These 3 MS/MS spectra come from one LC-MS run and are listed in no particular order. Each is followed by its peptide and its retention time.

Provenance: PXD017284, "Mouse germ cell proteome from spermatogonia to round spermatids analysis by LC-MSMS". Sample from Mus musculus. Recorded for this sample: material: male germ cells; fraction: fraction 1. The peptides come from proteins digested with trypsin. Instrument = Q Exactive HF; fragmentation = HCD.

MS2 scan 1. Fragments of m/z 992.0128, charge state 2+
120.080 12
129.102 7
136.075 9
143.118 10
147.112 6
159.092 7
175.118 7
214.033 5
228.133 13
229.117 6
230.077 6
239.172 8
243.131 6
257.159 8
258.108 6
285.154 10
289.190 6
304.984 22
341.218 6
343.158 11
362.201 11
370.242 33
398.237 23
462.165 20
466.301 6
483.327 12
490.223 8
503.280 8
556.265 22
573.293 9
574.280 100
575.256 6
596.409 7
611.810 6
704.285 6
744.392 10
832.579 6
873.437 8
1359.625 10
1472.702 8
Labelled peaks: y1 147.112; y3 362.201; y5 574.280; y12 1359.625; y13 1472.702; b3 228.133; b4 285.154; b5 398.237; y1-H2O 129.102; y2-H2O 257.159; y5-H2O 556.265; a2 143.118; a5 370.242; DI internal 229.117; LE internal 243.131; LGGI internal 341.218
Peptide: GLGGILLEDIEEGLPN[Deamidated]SQK 98%
Eluted at 85.1 min

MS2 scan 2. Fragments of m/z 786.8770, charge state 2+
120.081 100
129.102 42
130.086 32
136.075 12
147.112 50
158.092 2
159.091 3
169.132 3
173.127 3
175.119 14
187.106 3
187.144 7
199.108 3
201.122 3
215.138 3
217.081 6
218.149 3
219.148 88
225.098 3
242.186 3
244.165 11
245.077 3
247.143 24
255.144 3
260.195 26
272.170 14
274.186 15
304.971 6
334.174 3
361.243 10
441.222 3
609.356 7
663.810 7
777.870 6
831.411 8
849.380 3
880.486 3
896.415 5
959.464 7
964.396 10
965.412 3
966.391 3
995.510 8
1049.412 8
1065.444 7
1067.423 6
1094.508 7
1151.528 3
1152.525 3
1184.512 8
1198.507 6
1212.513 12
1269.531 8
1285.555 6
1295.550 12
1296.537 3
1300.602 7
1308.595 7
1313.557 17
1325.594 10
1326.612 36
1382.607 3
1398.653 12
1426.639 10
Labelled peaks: y1 147.112; y2 260.195; y3 361.243; y5 609.356; y7 880.486; y8 995.510; y11 1326.612; y11 2+ 663.810; b2 247.143; b3 334.174; b8 964.396; b9 1065.444; b10 1212.513; b11 1313.557; b12 1426.639; y1-H2O 129.102; y1-NH3 130.086; y2-H2O 242.186; y11-H2O 1308.595; b11-H2O 1295.550; b11-NH3 1296.537; a2 219.148; a10 1184.512; a11 1285.555; a12 1398.653; precursor-H2O 2+ 777.870; VS internal 187.106; TL-CO internal 187.144; TL internal 215.138; SE internal 217.081; ED internal 245.077; imm(F) 120.081
Peptide: FVSEDDRN[Deamidated]TFTLK 99%
Eluted at 45.3 min

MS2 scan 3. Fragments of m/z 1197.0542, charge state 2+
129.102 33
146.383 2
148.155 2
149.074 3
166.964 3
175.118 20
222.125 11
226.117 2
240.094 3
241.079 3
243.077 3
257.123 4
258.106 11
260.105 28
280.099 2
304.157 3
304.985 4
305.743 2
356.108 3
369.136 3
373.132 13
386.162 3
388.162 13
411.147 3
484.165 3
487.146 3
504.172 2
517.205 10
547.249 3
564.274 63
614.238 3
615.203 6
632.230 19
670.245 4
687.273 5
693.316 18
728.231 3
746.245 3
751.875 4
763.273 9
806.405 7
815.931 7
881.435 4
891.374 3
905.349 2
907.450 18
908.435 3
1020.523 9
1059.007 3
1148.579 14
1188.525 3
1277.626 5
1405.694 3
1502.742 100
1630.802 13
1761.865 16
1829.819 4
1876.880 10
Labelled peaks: y1 175.118; y2 304.157; y4 564.274; y5 693.316; y6 806.405; y7 907.450; y8 1020.523; y9 1148.579; y10 1277.626; y11 1405.694; y12 1502.742; y12 2+ 751.875; y13 1630.802; y13 2+ 815.931; y14 1761.865; y14 2+ 881.435; y15 1876.880; b2 260.105; b3 388.162; b4 517.205; b5 632.230; b6 763.273; b7 891.374; b15 1829.819; y4-NH3 547.249; y17-NH3 2+ 1059.007; b2-NH3 243.077; b5-NH3 615.203; b6-NH3 746.245; precursor-NH3 2+ 1188.525; PQ internal 226.117; QQ internal 257.123; QE internal 258.106; QEN[Deamidated] internal 373.132; QQE internal 386.162; QEN[Deamidated]M internal 504.172
Peptide: MQQEN[Deamidated]MKPQEQLTLEPYER 99%
Eluted at 52.4 min